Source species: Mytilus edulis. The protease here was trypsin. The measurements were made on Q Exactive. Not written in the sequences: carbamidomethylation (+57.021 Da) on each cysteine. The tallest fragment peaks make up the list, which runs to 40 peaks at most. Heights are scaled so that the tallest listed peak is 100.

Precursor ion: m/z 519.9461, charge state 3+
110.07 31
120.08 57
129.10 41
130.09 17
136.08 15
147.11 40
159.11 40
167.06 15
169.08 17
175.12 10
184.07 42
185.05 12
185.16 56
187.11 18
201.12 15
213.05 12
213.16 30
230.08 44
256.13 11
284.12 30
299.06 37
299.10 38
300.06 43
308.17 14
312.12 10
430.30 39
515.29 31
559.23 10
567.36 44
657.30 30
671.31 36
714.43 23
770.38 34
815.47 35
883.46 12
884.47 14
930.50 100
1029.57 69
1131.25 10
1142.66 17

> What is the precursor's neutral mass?
1556.816 Da. Working: subtract the proton mass 1.00728 from the m/z, then multiply by 3.

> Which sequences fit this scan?
NDSVIVDTFHGLLK (0.99)

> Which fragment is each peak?
y1 (147.11) | y4 (430.30) | y5 (567.36) | y6 (714.43) | y7 (815.47) | y8 (930.50) | y9 (1029.57) | y9^2+ (515.29) | y10 (1142.66) | b2 (230.08) | y1-H2O (129.10) | y1-NH3 (130.09) | b2-NH3 (213.05) | b3-H2O (299.10) | int. SV-CO (159.11) | int. VI-CO (185.16) | int. SV (187.11) | int. VI (213.16) | int. HGL (308.17) | Imm-H (110.07) | Imm-F (120.08)

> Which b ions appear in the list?
b2.